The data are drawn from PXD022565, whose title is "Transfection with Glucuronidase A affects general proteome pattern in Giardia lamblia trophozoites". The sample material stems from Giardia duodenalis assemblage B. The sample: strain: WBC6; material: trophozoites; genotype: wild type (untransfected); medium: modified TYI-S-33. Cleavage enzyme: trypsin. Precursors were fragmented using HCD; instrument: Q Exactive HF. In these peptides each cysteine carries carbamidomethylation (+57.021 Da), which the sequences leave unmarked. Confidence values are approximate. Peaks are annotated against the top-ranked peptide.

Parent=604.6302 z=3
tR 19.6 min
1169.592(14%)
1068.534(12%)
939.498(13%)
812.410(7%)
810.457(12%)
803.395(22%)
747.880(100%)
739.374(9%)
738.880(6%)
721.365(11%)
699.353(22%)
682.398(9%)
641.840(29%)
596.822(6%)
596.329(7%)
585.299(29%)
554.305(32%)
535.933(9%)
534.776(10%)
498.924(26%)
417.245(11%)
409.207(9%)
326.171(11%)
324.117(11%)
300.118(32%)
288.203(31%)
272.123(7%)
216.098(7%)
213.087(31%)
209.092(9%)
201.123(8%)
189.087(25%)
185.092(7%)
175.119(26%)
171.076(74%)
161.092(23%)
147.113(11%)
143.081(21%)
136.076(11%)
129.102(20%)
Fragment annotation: 175.119 is y1 +R; 288.203 is y2 +I; 417.245 is y3 +E; 554.305 is y4 +H; 682.398 is y5 +K; 810.457 is y6 +Q; 939.498 is y7 +E; 1068.534 is y8 +E; 534.776 is y8++; 1169.592 is y9 +T; 585.299 is y9++; 641.840 is y10++ +L; 699.353 is y11++ +D; 747.880 is y12++ +P; 498.924 is y12+++; 189.087 is b2 +ST; 738.880 is y12-H2O++; 739.374 is y12-NH3++; 803.395 is y13-H2O++; 171.076 is b2-H2O; 300.118 is b3-H2O; 161.092 is a2; 185.092 is int PD-CO; 213.087 is int PD; 326.171 is int PDL
Likeliest peptide: STEPDLTEEQKHEIR, very high
Calculated mass: 1810.8697 Da
Error: -0.5 ppm
Taxon: Giardia duodenalis
Precursor neutral mass: 1810.869 Da
Residues the ladder does not order: S1-T2